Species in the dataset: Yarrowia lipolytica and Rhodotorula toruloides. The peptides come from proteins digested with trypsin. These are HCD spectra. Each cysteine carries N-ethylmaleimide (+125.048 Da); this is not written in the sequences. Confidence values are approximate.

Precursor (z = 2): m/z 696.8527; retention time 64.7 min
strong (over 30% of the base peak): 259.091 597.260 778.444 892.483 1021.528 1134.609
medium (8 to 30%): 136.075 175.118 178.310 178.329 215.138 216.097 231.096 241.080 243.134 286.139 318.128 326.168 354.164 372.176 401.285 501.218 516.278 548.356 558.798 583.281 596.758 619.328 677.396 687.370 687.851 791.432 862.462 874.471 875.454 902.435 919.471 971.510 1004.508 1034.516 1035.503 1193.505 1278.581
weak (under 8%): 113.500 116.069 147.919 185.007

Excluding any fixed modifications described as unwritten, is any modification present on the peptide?
None.

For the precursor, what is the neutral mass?
Neutral mass: 1391.691 Da; formula: (m/z − 1.00728) × 2.

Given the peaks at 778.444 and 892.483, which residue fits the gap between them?
The two peaks differ by 114.039; this matches asparagine (N), residue mass 114.043.

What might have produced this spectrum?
{"EEIENTEFLLR": "99%"}

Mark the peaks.
175.118 y1 | 401.285 y3 | 548.356 y4 | 677.396 y5 | 778.444 y6 | 892.483 y7 | 1021.528 y8 | 1134.609 y9 | 259.091 b2 | 372.176 b3 | 501.218 b4 | 874.471 y7-H2O | 875.454 y7-NH3 | 1004.508 y8-NH3 | 558.798 y9-H2O++ | 241.080 b2-H2O | 354.164 b3-H2O | 597.260 b5-H2O | 231.096 a2 | 687.851 parent-H2O++ | 215.138 EI-CO internal | 216.097 NT internal | 243.134 EI internal

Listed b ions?
b2, b3 and b4.

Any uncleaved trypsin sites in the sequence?
Missed sites: 0.